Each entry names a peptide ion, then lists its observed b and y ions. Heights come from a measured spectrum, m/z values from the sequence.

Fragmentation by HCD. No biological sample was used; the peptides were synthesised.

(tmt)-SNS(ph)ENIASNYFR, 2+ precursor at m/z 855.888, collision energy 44
175.119 100 y1+
317.202 87 b1+
322.187 18 y2+
431.245 32 b2+
485.251 14 y3+
599.294 11 y4+
686.326 10 y5+
757.363 12 y6+
841.329 7 b5+
870.447 5 y7+
984.490 9 y8+
1113.532 4 y9+

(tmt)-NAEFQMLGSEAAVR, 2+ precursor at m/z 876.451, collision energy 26
175.119 79 y1+
274.187 7 y2+
344.213 68 b1+
345.224 11 y3+
415.250 50 b2+
416.262 98 y4+
544.293 100 b3+
545.304 17 y5+
632.336 11 y6+
689.358 61 y7+
691.361 43 b4+
704.848 8 y13++
802.442 38 y8+
819.420 50 b5+
933.482 35 y9+
950.460 41 b6+
1061.541 25 y10+
1063.544 36 b7+
1120.566 6 b8+
1207.598 8 b9+
1208.609 42 y11+
1336.641 21 b10+
1337.652 23 y12+
1407.678 8 b11+
1408.689 20 y13+
1478.715 7 b12+
1577.783 11 b13+

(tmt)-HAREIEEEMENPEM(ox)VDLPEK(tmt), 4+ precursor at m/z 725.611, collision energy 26
301.689 44 y3++
358.231 5 y4++
376.276 9 y1+
505.318 7 y2+
533.254 4 b11+++
565.605 2 b12+++
602.371 100 y3+
608.619 6 b13+++
612.315 3 b8++
651.844 3 y9++
657.631 13 b14+++
677.835 5 b9++
715.455 9 y4+
728.996 4 b16+++
742.356 18 b10++
799.378 85 b11++
830.482 12 y5+
847.904 1 b12++
912.425 25 b13++
929.551 3 y6+
985.943 10 b14++
1035.477 2 b15++
1076.586 2 y7+
1092.991 23 b16++
1149.533 7 b17++

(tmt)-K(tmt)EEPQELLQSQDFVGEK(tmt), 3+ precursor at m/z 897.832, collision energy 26
358.739 6 b2++
376.276 22 y1+
423.260 19 b3++
471.787 2 b4++
505.318 11 y2+
526.285 2 y7++
535.816 12 b5++
562.340 88 y3+
569.801 2 y8++
587.428 3 b1+
600.337 64 b6++
633.830 4 y9++
656.879 100 b7++
661.408 35 y4+
690.372 3 y10++
713.421 96 b8++
716.471 3 b2+
746.914 1 y11++
777.451 87 b9++
808.477 32 y5+
820.967 28 b10++
845.513 13 b3+
884.996 18 b11++
923.504 28 y6+
923.991 3 y14++
942.509 51 b12++
1016.044 25 b13++
1051.562 16 y7+
1065.578 22 b14++
1070.625 3 b5+
1094.089 4 b15++
1138.594 32 y8+
1158.610 5 b16++
1199.667 5 b6+
1266.653 15 y9+
1312.751 7 b7+
1379.737 7 y10+
1425.835 8 b8+
1492.821 2 y11+
1553.894 3 b9+
1640.926 1 b10+

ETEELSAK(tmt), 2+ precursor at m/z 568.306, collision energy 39
231.098 14 b2+
360.140 8 b3+
376.276 43 y1+
447.313 38 y2+
489.183 5 b4+
534.345 100 y3+
647.429 37 y4+
776.472 14 y5+
905.514 7 y6+

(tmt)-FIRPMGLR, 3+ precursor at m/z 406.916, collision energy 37
175.119 56 y1+
287.163 10 y5++
288.203 4 y2+
323.716 10 b3++
345.224 26 y3+
377.239 60 b1+
421.755 11 y7++
437.762 3 b5++
466.273 18 b6++
476.265 25 y4+
490.323 100 b2+
573.318 78 y5+
931.539 2 b6+

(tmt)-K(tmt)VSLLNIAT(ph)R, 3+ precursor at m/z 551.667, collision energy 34
175.119 27 y1+
294.218 19 b1++
343.752 24 b2++
387.268 33 b3++
443.810 42 b4++
500.352 56 b5++
557.373 100 b6++
587.428 3 b1+
613.915 46 b7++
649.434 21 b8++
886.613 3 b4+